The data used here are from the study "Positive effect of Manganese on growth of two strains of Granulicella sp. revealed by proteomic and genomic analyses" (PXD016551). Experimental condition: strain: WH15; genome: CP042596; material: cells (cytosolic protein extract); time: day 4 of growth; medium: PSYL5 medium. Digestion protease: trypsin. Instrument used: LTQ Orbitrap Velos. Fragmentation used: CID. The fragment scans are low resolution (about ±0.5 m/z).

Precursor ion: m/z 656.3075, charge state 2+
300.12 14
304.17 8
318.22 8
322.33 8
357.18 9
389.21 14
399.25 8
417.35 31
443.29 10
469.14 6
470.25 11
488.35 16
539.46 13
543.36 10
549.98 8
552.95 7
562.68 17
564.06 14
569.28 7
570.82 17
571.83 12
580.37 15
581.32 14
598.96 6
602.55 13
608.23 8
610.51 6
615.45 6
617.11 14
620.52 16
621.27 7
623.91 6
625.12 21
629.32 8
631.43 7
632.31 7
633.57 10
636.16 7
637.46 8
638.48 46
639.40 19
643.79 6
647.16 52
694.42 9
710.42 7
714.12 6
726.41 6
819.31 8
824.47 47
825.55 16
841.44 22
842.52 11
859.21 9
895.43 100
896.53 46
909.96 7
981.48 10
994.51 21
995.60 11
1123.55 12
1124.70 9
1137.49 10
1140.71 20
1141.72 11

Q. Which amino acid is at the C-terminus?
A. Arginine, R.

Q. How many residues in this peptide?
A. A total of 11 residues.

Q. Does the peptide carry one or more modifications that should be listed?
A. Modifications to report: none.

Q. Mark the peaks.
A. [(304.17, "y2+"), (417.35, "y3+"), (580.37, "y4+"), (824.47, "y6+"), (994.51, "y8+"), (1123.55, "y9+"), (318.22, "b3+"), (488.35, "b5+"), (1137.49, "b10+"), (300.12, "b3-H2O+"), (470.25, "b5-H2O+"), (389.21, "a4+"), (895.43, "y7+ or b8+"), (647.16, "p-H2O++"), (825.55, "y6+ isotope"), (995.60, "y8+ isotope"), (1124.70, "y9+ isotope")]

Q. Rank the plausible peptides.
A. STEVADEYLER
Reliability: 99%

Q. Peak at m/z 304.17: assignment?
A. The peak at m/z 304.17 comes from y2+, that is, the last 2 residues (ER), charge 1+.

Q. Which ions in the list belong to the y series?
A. y2, y3, y4, y6, y8 and y9.

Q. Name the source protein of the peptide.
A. Carbamoyl phosphate synthase small chain (carA, A0A4Q0T284, Granulicella sibirica), residues 109 to 119.